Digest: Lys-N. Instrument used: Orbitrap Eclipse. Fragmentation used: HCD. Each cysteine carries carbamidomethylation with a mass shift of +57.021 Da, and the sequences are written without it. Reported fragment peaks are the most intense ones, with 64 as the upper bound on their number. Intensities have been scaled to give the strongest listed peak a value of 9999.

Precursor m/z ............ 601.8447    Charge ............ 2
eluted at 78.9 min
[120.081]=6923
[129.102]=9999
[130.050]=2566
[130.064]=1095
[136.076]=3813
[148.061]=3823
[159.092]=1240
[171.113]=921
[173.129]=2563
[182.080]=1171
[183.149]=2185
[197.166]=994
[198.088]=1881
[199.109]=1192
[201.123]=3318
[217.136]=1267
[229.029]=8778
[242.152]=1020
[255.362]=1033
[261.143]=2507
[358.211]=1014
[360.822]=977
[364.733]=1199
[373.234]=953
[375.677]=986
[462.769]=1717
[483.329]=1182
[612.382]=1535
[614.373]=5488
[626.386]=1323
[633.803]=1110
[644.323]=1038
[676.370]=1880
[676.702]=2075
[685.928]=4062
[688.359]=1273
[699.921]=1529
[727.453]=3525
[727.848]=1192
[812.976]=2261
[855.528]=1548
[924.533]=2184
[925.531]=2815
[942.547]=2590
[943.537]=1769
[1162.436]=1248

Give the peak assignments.
b5 = 614.373, y1 = 148.061, b6 = 727.453, b8 = 942.547, y1-H2O = 130.050, y2 = 261.143, b8-H2O = 924.533, b8-H2O^2 = 462.769, b4 = 483.329

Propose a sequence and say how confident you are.
KQLLMLQSLE, probability 99%

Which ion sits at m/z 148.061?
The peak at m/z 148.061 belongs to y1, i.e. the last residue (E), charge 1+.

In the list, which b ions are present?
b4, b5, b6 and b8.

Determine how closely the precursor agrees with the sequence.
The error is +0.7 ppm, given a calculated m/z of 601.8443.

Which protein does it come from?
AP-2 complex subunit sigma (AP2S1, P53680), residues 133 to 142.